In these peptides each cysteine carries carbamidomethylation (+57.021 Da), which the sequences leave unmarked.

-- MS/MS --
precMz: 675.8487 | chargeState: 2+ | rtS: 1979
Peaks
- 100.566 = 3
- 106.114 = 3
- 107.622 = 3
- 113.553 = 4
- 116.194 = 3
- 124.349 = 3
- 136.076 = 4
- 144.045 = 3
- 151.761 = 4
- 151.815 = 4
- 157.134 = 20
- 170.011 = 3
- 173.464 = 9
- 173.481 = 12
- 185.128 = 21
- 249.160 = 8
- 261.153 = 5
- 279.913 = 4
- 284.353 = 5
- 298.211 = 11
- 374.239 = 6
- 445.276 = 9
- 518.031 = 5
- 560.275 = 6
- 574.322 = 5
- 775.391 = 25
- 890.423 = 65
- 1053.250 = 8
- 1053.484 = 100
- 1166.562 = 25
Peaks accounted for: {"y2": 261.153, "y3": 374.239, "y4": 445.276, "y5": 574.322, "y7": 775.391, "y8": 890.423, "y9": 1053.484, "y10": 1166.562, "b2": 185.128, "b3": 298.211, "a2": 157.134, "imm(Y)": 136.076}
Possible sequences:
1. ALIYDSNEALNK [almost certain, 99%]
Calculated mass: 1349.6827 Da
Mass error: +0.1 ppm
Explained intensity: 76%
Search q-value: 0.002
Source protein: 40S ribosomal protein S24 (rps24b, B6JVQ3)
Protein positions: 73-84
Species: Schizosaccharomyces japonicus
Neutral mass: 1349.683 Da

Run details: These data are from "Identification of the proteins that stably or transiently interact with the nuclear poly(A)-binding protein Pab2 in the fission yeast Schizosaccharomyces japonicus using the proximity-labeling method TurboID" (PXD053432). In terms of species, the sample is from Schizosaccharomyces japonicus. The study asks which proteins stably or transiently associate with the nuclear poly(A)-binding protein Pab2 in fission yeast Schizosaccharomyces japonicus, as part of work on Pab2's role in centromeric heterochromatin. Biotinylated proteins from a strain expressing Pab2-TurboID were compared with those from the untagged parental strain. Recorded for this sample: material: vegetative cells; genotype: parental strain (untagged); treatment: no bait (parental control); extract: streptavidin enrichment of biotinylated proteins. The enzyme used for digestion was trypsin. Spectra from Orbitrap Fusion, fragmentation method HCD.